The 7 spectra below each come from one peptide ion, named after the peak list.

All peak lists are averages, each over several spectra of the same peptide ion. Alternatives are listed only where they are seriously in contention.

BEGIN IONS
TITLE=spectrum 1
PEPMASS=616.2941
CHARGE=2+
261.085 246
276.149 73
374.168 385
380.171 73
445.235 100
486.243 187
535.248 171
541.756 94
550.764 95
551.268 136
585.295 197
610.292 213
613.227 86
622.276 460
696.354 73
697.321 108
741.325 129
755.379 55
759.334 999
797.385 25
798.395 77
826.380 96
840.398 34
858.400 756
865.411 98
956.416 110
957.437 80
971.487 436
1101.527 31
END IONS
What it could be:
- MELVHSC[Carbamidomethyl]VEK - high
Chemical formula: C51H86N14O17S2
Calculated mass: 1230.5737 Da
Order taken from the database: C7-V8, E9-K10
What each peak is: y2 276.15; y4 535.25; y5 622.28; y6 759.33; y6²⁺ 380.17; y7 858.40; y8 971.49; y8²⁺ 486.24; y9²⁺ 550.76; b2 261.09; b3 374.17; b5 610.29; b6 697.32; b8 956.42; y6-H2O 741.33; y7-H2O 840.40; y9-H2O²⁺ 541.76

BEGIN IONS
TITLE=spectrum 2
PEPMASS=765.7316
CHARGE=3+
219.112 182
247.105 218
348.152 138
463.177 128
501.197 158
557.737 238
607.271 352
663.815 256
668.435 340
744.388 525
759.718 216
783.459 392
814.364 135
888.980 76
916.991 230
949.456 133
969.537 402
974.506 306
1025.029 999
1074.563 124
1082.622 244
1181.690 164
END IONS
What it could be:
- M[Oxidation]VTDGTENHLVLWDLRPLGL - high
Chemical formula: C102H163N27O31S
Calculated mass: 2294.1729 Da
Order taken from the database: G5-H9, L15-L20
What each peak is: y6 668.44; y7 783.46; y8 969.54; y9 1082.62; y10 1181.69; y16²⁺ 916.99; y17²⁺ 974.51; y18²⁺ 1025.03; y19²⁺ 1074.56; b2 247.11; b3 348.15; b4 463.18; b9²⁺ 501.20; b10²⁺ 557.74; b11²⁺ 607.27; b12²⁺ 663.82; b14²⁺ 814.36; a2 219.11; precursor-CH4SO³⁺ 744.39; precursor-H2O³⁺ 759.72

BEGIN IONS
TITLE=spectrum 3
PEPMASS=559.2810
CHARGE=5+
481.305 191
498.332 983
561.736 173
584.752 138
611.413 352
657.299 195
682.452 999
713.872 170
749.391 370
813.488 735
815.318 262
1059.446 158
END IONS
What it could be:
- MIGTHFEENHVATGFGNHMAIPILR - fairly high
Chemical formula: C124H190N36O34S2
Calculated mass: 2791.3687 Da
Order taken from the database: M1-N9, H10-V11, T13-H18, P22-R25
What each peak is: y4 498.33; y5 611.41; y6 682.45; y7 813.49; y13²⁺ 713.87; y14²⁺ 749.39; b9 1059.45; y4-NH3 481.31

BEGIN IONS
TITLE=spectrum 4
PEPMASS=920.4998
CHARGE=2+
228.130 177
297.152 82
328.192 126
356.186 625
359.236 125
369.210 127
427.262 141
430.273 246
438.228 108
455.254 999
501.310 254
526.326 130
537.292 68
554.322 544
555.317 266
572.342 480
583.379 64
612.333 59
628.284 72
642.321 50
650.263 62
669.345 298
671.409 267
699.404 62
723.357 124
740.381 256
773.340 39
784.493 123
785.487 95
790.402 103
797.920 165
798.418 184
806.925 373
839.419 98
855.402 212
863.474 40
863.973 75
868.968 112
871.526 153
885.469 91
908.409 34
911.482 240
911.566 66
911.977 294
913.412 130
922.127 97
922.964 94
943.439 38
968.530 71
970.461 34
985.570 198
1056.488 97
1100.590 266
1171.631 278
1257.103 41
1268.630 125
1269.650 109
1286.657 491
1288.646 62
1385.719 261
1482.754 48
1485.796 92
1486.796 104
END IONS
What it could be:
- NLQVVDADNSLVAAAALR - high
Chemical formula: C78H134N24O27
Calculated mass: 1838.9850 Da
Order taken from the database: A16-R18
What each peak is: y3 359.24; y4 430.27; y5 501.31; y6 572.34; y7 671.41; y8 784.49; y9 871.53; y10 985.57; y11 1100.59; y12 1171.63; y13 1286.66; y14 1385.72; y16²⁺ 806.93; y17²⁺ 863.47; b2 228.13; b3 356.19; b4 455.25; b5 554.32; b6 669.35; b7 740.38; b8 855.40; b10 1056.49; b12 1268.63; y6-NH3 555.32; y9-H2O²⁺ 427.26; y10-NH3 968.53; y16-H2O²⁺ 797.92; y16-NH3²⁺ 798.42; b4-NH3 438.23; b5-NH3 537.29; b7-NH3 723.36; a3 328.19; a5 526.33; precursor-H2O²⁺ 911.48; precursor-NH3²⁺ 911.98; y8+i 785.49; y17²⁺+i 863.97; b12+i 1269.65

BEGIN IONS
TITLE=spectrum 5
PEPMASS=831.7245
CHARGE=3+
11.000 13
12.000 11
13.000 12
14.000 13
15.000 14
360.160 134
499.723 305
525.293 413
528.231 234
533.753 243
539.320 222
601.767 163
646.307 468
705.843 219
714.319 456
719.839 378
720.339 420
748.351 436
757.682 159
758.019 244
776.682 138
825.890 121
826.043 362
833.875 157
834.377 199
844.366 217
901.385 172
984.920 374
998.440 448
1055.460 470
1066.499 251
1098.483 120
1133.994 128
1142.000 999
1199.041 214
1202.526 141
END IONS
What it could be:
- PISGGIPHC[Carbamidomethyl]FPQFGPGPMQQHGF - fairly high
Chemical formula: C114H161N31O29S2
Calculated mass: 2492.1518 Da
Order taken from the database: P1-I2, G4-I6, P7-F10, P11-Q12, P17-Q20, H21-F23
What each peak is: y3 360.16; y7 844.37; y8 901.39; y9 998.44; y9²⁺ 499.72; y10 1055.46; y10²⁺ 528.23; y11 1202.53; y11²⁺ 601.77; y13²⁺ 714.32; y17²⁺ 984.92; y20²⁺ 1098.48; y21²⁺ 1142.00; b6 525.29; b10 1066.50; b10²⁺ 533.75; b12²⁺ 646.31; b13²⁺ 719.84; b14²⁺ 748.35; precursor-NH3³⁺ 826.04; b13²⁺+i 720.34

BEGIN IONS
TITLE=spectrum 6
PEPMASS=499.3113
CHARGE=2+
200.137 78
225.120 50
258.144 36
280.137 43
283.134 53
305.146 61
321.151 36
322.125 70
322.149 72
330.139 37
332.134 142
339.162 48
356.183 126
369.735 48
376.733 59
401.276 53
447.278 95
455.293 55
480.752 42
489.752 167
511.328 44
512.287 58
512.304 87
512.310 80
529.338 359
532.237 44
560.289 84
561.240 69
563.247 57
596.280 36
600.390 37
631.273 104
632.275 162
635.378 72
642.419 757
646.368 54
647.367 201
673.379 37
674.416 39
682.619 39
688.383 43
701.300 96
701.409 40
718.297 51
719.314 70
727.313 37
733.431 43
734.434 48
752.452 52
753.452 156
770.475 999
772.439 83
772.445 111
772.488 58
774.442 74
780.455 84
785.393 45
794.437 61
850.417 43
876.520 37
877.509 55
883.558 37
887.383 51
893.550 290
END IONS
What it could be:
- NLQLQLIR - high
Chemical formula: C44H80N14O12
Calculated mass: 996.6080 Da
Order taken from the database: L6-R8
What each peak is: y3 401.28; y4 529.34; y5 642.42; y6 770.48; y7 883.56; b3 356.18; y4-H2O 511.33; y4-NH3 512.31; y6-NH3 753.45; b3-NH3 339.16; a2 200.14

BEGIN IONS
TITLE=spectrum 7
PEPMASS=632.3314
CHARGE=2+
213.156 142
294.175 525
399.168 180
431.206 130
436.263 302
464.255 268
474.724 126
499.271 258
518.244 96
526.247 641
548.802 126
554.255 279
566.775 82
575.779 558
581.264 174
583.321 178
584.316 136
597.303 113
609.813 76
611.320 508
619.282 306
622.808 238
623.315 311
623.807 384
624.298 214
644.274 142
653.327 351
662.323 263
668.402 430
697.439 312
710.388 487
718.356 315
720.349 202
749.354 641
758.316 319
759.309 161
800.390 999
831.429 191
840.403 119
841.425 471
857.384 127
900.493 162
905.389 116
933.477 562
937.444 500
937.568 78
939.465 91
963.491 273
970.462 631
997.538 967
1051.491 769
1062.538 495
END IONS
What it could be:
- LVNHFVMEFK - high
Chemical formula: C60H90N14O14S
Calculated mass: 1262.6482 Da
Order taken from the database: F9-K10
What each peak is: y2 294.18; y4 554.26; y5 653.33; y6 800.39; y7 937.44; y8 1051.49; y8²⁺ 526.25; y9²⁺ 575.78; b2 213.16; b4 464.26; b5 611.32; b6 710.39; b7 841.43; b8 970.46; y9-H2O²⁺ 566.78; a4 436.26; a5 583.32; precursor-H2O²⁺ 623.32; precursor-NH3²⁺ 623.81; internal NHF 399.17; a5+i 584.32

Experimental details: Sample: Zea mays. Fragmentation used: CID.